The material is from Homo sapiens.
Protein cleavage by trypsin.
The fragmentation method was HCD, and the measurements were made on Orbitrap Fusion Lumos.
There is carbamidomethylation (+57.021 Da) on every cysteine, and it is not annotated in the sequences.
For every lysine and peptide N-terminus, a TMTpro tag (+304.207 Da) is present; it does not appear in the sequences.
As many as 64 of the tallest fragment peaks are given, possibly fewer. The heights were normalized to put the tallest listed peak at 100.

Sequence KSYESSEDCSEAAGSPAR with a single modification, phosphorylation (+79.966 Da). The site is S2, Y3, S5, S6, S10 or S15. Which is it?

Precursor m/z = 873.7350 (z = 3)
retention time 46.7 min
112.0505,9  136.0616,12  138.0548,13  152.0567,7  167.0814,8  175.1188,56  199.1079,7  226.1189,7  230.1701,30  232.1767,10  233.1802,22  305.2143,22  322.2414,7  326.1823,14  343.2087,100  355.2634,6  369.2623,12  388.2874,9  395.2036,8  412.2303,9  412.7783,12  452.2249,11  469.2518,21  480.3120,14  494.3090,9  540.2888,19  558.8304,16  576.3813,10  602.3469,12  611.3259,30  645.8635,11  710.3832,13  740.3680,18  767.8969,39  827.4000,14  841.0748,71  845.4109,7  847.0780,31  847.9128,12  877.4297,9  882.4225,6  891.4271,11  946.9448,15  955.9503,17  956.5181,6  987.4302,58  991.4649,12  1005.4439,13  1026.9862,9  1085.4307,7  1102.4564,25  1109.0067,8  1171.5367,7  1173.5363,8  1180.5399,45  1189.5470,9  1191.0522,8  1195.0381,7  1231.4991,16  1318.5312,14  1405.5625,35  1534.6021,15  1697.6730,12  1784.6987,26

Checked against b10 2+ at 891.4271, b11 2+ at 955.9503 and b12 2+ at 991.4649: S15 fits, no fit for S10. It is S15, and not S6, that fits b7 2+ at 710.3832, b8 2+ at 767.8969 and b11 2+ at 955.9503. Supporting ion data: b7 2+ at 710.3832, b8 2+ at 767.8969 and b11 2+ at 955.9503. Fit: S15, not S5. Answer: S15 (KSYESSEDCSEAAGS[Phospho]PAR).

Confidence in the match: almost certain, 99%
Fragment ions: y1 = 175.12 | tag ion = 305.21 | y3-NH3 = 326.18 | y3 = 343.21 | b1 2+ = 369.26 | y4-H3PO4 = 412.23 | b2 2+ = 412.78 | y5-H3PO4 = 469.25 | b3 2+ = 494.31 | y6-H3PO4 = 540.29 | b4 2+ = 558.83 | b5 2+ = 602.35 | y7-H3PO4 = 611.33 | b6 2+ = 645.86 | b7 2+ = 710.38 | y8-H3PO4 = 740.37 | b8 2+ = 767.90 | y9-H3PO4 = 827.40 | parent-H3PO4 3+ = 841.07 | b9 2+ = 847.91 | b10-H2O 2+ = 882.42 | b10 2+ = 891.43 | b11-H2O 2+ = 946.94 | b11 2+ = 955.95 | y10-H3PO4 = 987.43 | b12 2+ = 991.46 | b13 2+ = 1026.99 | y11-H3PO4 = 1102.46 | y12-H3PO4 = 1231.50 | y13-H3PO4 = 1318.53 | y14-H3PO4 = 1405.56 | y15-H3PO4 = 1534.60 | y16-H3PO4 = 1697.67 | y17-H3PO4 = 1784.70